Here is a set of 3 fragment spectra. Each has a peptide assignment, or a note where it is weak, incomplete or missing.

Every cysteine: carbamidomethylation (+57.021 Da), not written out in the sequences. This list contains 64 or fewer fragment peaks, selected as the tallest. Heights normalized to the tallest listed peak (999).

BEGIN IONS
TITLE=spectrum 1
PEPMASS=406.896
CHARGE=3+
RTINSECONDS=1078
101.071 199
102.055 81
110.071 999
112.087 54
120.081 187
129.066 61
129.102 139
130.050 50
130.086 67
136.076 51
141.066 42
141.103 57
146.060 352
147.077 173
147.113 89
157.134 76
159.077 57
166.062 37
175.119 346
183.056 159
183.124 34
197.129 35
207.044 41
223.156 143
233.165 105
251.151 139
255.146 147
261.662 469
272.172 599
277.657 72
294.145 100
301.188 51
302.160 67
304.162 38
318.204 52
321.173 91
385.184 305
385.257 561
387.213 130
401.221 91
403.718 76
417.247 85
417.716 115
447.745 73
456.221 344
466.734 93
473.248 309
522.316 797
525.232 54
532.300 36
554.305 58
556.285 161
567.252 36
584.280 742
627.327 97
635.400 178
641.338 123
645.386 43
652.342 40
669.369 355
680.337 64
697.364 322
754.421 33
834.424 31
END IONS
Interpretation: [+26.0157]-RSDAQIHIPR (confidence 50%)
Labelled peaks: 101.07 [immonium Q]; 110.07 [immonium H]; 112.09 [immonium R-NH3]; 175.12 [y1]; 183.12 [b1]; 223.16 [internal-IH-CO]; 251.15 [internal-IH]; 255.15 [y2-NH3]; 261.66 [y4++]; 272.17 [y2]; 318.20 [y5++]; 385.18 [b3]; 385.26 [y3]; 401.22 [parent-NH3+++]; 417.72 [b7++]; 456.22 [b4]; 522.32 [y4]; 556.29 [a5]; 567.25 [b5-NH3]; 584.28 [b5]; 635.40 [y5]; 669.37 [a6]; 680.34 [b6-NH3]; 697.36 [b6]; 834.42 [b7]

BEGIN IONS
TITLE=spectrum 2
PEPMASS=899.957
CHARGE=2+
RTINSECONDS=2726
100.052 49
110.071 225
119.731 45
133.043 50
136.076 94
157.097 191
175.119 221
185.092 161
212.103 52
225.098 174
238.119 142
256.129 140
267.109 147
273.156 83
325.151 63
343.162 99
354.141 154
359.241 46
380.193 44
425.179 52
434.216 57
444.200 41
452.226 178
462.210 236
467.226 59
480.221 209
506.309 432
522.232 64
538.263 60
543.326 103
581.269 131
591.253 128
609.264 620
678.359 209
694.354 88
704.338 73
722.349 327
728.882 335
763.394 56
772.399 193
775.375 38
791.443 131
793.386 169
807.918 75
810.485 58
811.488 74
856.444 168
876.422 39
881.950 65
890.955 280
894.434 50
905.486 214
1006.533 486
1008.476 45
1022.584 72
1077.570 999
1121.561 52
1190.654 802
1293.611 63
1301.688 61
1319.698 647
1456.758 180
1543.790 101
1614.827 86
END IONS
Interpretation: SPASHEIATNLGDFALR (confidence 50%); alternatively SPASHEIATNLGDFAIR (confidence 50%)
These differ only by I and L, which have the same mass.
Labelled peaks under the best match: 110.07 [immonium H]; 157.10 [a2]; 175.12 [y1]; 185.09 [b2]; 225.10 [internal-SH]; 238.12 [b3-H2O]; 256.13 [b3]; 267.11 [internal-HE]; 325.15 [b4-H2O]; 343.16 [b4]; 354.14 [internal-SHE]; 359.24 [y3]; 380.19 [internal-HEI]; 425.18 [internal-ASHE]; 452.23 [a5]; 462.21 [b5-H2O]; 467.23 [internal-SHEI]; 480.22 [b5]; 506.31 [y4]; 522.23 [internal-PASHE]; 581.27 [a6]; 591.25 [b6-H2O]; 609.26 [b6]; 678.36 [y6]; 694.35 [a7]; 704.34 [b7-H2O]; 722.35 [b7]; 728.88 [y13++]; 763.39 [y14-H2O++]; 772.40 [y14++]; 775.38 [b8-H2O]; 791.44 [y7]; 793.39 [b8]; 807.92 [y15++]; 856.44 [y16++]; 876.42 [b9-H2O]; 890.96 [parent-H2O++]; 894.43 [b9]; 905.49 [y8]; 1006.53 [y9]; 1008.48 [b10]; 1077.57 [y10]; 1121.56 [b11]; 1190.65 [y11]; 1293.61 [b13]; 1301.69 [y12-H2O]; 1319.70 [y12]; 1456.76 [y13]; 1543.79 [y14]; 1614.83 [y15]

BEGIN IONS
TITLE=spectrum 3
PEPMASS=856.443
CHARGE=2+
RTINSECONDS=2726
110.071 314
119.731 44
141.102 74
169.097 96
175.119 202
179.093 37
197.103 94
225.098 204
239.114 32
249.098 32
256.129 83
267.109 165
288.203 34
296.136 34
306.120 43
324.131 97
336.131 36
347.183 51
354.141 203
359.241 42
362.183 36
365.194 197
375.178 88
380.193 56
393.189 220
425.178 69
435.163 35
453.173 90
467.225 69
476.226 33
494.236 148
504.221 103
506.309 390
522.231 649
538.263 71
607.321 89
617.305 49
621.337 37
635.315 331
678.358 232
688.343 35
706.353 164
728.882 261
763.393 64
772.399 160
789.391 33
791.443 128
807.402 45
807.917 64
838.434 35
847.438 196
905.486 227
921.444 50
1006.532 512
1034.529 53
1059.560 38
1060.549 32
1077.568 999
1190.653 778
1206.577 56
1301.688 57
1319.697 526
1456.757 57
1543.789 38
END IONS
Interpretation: PASHEIATNLGDFALR (confidence 50%); alternatively PASHEIATNLGDFAIR (confidence 50%)
These differ only by I and L, which have the same mass.
Labelled peaks under the best match: 110.07 [immonium H]; 141.10 [a2]; 169.10 [b2]; 175.12 [y1]; 197.10 [internal-SH-CO]; 225.10 [internal-SH]; 239.11 [internal-HE-CO]; 249.10 [internal-HE-H2O]; 256.13 [b3]; 267.11 [internal-HE]; 288.20 [y2]; 296.14 [internal-ASH]; 336.13 [internal-SHE-H2O]; 354.14 [internal-SHE]; 359.24 [y3]; 362.18 [internal-HEI-H2O]; 365.19 [a4]; 375.18 [b4-H2O]; 380.19 [internal-HEI]; 393.19 [b4]; 425.18 [internal-ASHE]; 467.23 [internal-SHEI]; 494.24 [a5]; 504.22 [b5-H2O]; 506.31 [y4]; 522.23 [b5]; 607.32 [a6]; 617.31 [b6-H2O]; 621.34 [y5]; 635.32 [b6]; 678.36 [y6]; 688.34 [b7-H2O]; 706.35 [b7]; 728.88 [y13++]; 763.39 [y14-H2O++]; 772.40 [y14++]; 789.39 [b8-H2O]; 791.44 [y7]; 807.40 [b8]; 807.92 [y15++]; 847.44 [parent-H2O++]; 905.49 [y8]; 921.44 [b9]; 1006.53 [y9]; 1034.53 [b10]; 1059.56 [y10-H2O]; 1060.55 [y10-NH3]; 1077.57 [y10]; 1190.65 [y11]; 1206.58 [b12]; 1301.69 [y12-H2O]; 1319.70 [y12]; 1456.76 [y13]; 1543.79 [y14]

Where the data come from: The analysed material came from Mus musculus. Cleaved with trypsin. Fragmentation method: HCD.